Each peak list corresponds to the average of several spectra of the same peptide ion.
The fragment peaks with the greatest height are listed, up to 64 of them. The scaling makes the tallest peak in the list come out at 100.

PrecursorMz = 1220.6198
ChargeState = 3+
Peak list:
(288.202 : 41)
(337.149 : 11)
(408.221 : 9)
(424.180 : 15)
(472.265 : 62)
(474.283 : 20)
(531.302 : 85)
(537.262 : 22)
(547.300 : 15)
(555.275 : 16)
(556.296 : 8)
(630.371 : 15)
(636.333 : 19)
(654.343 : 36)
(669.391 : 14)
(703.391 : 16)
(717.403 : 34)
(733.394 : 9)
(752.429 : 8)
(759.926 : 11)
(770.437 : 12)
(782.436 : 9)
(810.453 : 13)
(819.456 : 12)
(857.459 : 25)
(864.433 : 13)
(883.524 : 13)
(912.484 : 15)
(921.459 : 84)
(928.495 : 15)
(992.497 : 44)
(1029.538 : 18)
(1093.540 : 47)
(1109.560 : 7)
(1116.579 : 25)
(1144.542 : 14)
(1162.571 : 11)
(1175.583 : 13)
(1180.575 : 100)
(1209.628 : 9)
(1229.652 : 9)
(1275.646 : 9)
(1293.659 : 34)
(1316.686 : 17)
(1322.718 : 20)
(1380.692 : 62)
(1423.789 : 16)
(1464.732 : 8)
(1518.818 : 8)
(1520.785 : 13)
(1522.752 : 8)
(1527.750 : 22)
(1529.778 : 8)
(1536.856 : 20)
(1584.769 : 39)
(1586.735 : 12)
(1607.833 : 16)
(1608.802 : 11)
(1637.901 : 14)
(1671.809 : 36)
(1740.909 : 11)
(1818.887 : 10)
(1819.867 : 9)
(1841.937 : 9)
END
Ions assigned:
288.202 → y(2)
424.180 → b(5)-H2O
474.283 → y(3)
531.302 → y(4)
537.262 → b(6)-H2O
555.275 → b(6)
630.371 → y(5)
636.333 → b(7)-H2O
654.343 → b(7)
703.391 → b(14)-H2O 2+
717.403 → y(6)
759.926 → b(15)-H2O 2+
782.436 → b(8)
810.453 → b(16)-H2O 2+
819.456 → b(16) 2+
857.459 → y(8)-CH4SO
864.433 → y(7)
912.484 → b(18)-H2O 2+
921.459 → y(8)
928.495 → y(9)-CH4SO
992.497 → y(9)
1029.538 → b(20)-H2O 2+
1093.540 → y(10)
1116.579 → y(11)-CH4SO
1162.571 → y(11)-H2O
1175.583 → b(23)-NH3 2+
1180.575 → y(11)
1209.628 → b(12)
1229.652 → y(12)-CH4SO
1275.646 → y(12)-H2O
1293.659 → y(12)
1316.686 → y(13)-CH4SO
1322.718 → b(13)
1380.692 → y(13)
1423.789 → b(14)
1520.785 → y(15)-CH4SO
1527.750 → y(14)
1536.856 → b(15)
1584.769 → y(15)
1637.901 → b(16)
1671.809 → y(16)
1740.909 → b(17)
1818.887 → y(17)
1819.867 → y(17) isotope
Shortlist:
* ESGPALVKPTQTLTLTCTFSGFSLSTAGM(+15.99)SVGWIR (99%)
Elemental formula: C162H259N41O51S2 | Monoisotopic mass: 3658.8375 Da | Residues the ladder does not order: E1-L6, P9-T12, I34-R35

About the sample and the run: For these spectra the fragmentation method was HCD.